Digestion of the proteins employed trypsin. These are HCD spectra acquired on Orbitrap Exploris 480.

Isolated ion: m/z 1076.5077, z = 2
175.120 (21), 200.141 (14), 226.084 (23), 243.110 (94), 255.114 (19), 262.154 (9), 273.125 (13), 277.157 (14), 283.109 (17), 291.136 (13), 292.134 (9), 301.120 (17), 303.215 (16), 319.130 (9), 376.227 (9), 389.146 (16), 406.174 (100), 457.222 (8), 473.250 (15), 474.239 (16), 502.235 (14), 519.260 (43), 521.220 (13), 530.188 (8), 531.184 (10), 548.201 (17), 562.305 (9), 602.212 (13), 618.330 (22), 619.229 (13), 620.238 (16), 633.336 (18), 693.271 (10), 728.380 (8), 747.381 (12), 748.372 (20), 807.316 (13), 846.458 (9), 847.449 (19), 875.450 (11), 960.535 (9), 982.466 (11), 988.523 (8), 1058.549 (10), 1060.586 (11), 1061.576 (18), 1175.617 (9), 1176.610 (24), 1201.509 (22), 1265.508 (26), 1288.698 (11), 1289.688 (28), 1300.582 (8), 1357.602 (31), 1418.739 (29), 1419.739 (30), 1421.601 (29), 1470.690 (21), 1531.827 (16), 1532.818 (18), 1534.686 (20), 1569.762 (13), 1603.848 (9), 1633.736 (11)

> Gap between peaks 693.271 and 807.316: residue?
The spacing comes out at 114.045. That corresponds to asparagine (N), residue mass 114.043.

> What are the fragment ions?
* 521.220 = y(4)
* 693.271 = y(6) +GD
* 807.316 = y(7) +N
* 1265.508 = y(11)
* 1421.601 = y(13) +GV
* 1534.686 = y(14) +L
* 243.110 = b(2) +NQ
* 406.174 = b(3) +Y
* 519.260 = b(4) +L
* 618.330 = b(5) +V
* 457.222 = y(4)-CH4SO
* 1201.509 = y(11)-CH4SO
* 1300.582 = y(12)-CH4SO
* 1357.602 = y(13)-CH4SO
* 1470.690 = y(14)-CH4SO
* 1569.762 = y(15)-CH4SO
* 226.084 = b(2)-NH3
* 389.146 = b(3)-NH3
* 502.235 = b(4)-NH3
* 376.227 = int. YLV

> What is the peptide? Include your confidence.
NQYLVLGVGTNWNGDHM[Oxidation]AF, probable; alternatively NQYLVLGVGTNWNGDH[Oxidation]MAF, outside chance

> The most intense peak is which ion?
At m/z 406.174 the ion is b(3), which denotes the first 3 residues (NQY), charge 1+.

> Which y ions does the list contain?
y4, y6, y7, y11, y13 and y14.

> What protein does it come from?
Low molecular mass lipoprotein 3 (LP3, Q00802), residues 167 to 185; it is shared, with other genes numbering 4.